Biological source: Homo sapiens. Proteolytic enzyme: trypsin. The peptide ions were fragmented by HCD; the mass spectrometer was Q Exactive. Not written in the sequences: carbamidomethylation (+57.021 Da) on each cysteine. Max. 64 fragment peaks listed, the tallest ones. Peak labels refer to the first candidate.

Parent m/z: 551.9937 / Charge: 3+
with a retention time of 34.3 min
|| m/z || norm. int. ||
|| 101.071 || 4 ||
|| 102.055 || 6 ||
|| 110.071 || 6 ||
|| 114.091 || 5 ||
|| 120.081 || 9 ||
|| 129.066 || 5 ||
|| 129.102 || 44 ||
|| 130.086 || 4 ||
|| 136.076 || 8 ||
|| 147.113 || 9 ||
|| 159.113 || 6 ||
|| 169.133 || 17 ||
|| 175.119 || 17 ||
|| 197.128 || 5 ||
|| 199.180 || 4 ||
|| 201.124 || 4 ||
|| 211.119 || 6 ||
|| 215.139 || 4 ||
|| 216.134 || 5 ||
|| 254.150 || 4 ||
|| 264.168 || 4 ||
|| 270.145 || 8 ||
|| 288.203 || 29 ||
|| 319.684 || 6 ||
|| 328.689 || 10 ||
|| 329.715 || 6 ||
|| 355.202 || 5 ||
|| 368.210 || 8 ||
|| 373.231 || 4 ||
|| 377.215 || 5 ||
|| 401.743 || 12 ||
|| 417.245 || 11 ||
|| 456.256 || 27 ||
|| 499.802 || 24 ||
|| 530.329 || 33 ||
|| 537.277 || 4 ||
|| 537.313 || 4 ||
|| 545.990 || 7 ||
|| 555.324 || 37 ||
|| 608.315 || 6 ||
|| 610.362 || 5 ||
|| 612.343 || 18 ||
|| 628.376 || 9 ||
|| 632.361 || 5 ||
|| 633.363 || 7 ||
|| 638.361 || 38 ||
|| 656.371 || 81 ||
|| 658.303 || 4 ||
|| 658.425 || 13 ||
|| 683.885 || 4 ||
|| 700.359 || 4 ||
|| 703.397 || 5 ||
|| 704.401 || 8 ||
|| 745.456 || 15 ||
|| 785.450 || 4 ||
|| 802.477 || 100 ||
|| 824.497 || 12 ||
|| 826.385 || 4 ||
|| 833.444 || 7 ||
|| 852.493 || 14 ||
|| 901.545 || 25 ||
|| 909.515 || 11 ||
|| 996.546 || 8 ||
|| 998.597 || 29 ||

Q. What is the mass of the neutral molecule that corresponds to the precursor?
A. 1652.959 Da, from (m/z − 1.00728) × 3.

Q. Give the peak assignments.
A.
y1 175.119
y2 288.203
y3 417.245
y4 530.329
y5 658.425
y5 2+ 329.715
y6 745.456
y6 2+ 373.231
y7 802.477
y7 2+ 401.743
y8 901.545
y9 998.597
y9 2+ 499.802
b4 456.256
b5 555.324
b6 656.371
b6 2+ 328.689
b7 2+ 377.215
b8 852.493
b9 909.515
b10 996.546
b13 2+ 683.885
y7-NH3 785.450
b2-NH3 211.119
b5-H2O 537.313
b6-H2O 638.361
b6-H2O 2+ 319.684
b7-H2O 2+ 368.210
b12-H2O 2+ 610.362
a6 628.376
a8 824.497
prec-H2O 3+ 545.990
int PV-CO 169.133
int PV 197.128
int VT 201.124
int SK 216.134
int PVG 254.150
imm E 102.055

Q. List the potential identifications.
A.
1. ARIDVTPVGSKLEIR, confident